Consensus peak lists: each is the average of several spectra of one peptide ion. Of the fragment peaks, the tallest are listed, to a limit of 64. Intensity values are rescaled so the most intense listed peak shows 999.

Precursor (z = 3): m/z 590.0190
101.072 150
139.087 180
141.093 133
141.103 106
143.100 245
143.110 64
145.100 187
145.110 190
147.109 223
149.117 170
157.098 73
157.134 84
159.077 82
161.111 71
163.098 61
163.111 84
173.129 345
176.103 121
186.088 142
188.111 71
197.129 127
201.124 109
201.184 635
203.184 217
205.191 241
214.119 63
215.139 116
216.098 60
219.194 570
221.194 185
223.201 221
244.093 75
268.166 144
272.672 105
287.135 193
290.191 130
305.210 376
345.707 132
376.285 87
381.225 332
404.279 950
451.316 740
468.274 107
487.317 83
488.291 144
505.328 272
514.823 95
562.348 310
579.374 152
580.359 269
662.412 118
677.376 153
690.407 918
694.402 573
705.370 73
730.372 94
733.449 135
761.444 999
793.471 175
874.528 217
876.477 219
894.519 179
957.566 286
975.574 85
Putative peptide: [iTRAQ8plex]-VTGQALTVNEK[iTRAQ8plex]
Confidence: high
Monoisotopic mass: 1767.0352 Da | Intensity explained: 59% | From protein: Succinate dehydrogenase flavoprotein subunit (sdhA, P0AC41) | Residues: 364-374 | Species: Escherichia coli | Order not shown by the fragments: none
Marked peaks:
imm(Q)	101.07
int. TG	159.08
int. TV-CO	173.13
int. GQ	186.09
int. LT-H2O	197.13
int. TV	201.12
int. VN	214.12
int. LT	215.14
int. NE-CO	216.10
int. NE	244.09
int. TGQ	287.14
whole tag	305.21
a1	376.29
b1	404.28
y1	451.32
b2-H2O	487.32
b2	505.33
b3	562.35
y2	580.36
a4	662.41
y3-NH3	677.38
b4	690.41
y3	694.40
a5	733.45
b5	761.44
y4	793.47
b6	874.53
y5	894.52
b7-H2O	957.57
b7	975.57

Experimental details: The analysed material came from Escherichia coli. Fragmentation was carried out by HCD.